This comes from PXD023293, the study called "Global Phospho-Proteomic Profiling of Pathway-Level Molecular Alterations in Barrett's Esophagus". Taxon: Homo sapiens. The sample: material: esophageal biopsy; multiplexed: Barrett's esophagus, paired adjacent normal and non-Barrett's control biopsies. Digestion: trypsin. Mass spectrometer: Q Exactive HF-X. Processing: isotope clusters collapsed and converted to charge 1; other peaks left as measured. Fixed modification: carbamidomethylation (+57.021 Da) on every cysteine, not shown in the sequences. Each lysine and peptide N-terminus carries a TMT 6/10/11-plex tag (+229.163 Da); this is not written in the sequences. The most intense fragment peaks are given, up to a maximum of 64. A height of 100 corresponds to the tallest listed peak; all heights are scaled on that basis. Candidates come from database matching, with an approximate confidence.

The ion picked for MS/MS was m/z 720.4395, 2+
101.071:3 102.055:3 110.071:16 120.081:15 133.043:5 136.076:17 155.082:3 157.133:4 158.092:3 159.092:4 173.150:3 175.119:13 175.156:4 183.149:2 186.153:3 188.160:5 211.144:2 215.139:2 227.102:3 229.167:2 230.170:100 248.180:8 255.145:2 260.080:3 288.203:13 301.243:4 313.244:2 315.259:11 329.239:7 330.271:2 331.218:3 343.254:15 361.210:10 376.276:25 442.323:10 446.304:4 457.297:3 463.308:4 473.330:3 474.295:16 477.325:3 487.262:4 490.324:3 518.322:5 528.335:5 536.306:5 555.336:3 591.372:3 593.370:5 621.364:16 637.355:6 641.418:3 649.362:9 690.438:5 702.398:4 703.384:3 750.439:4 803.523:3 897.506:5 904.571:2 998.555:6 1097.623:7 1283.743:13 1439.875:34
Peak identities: 376.276 (y(1)), 536.306 (y(2)), 637.355 (y(3)), 750.439 (y(4)), 897.506 (y(5)), 998.555 (y(6)), 1097.623 (y(7)), 343.254 (b(1)), 442.323 (b(2)), 690.438 (b(4)), 803.523 (b(5)), 904.571 (b(6)), 315.259 (a(1)), 1439.875 (parent), 120.081 (immonium F), 133.043 (immonium C(cam)), 230.170 (intact tag)
Interpretation: IVTFLTCK
Chance of being right: 99%
Monoisotopic mass: 1438.8624 Da | Precursor mass error: +1.5 ppm | Order taken from the database: none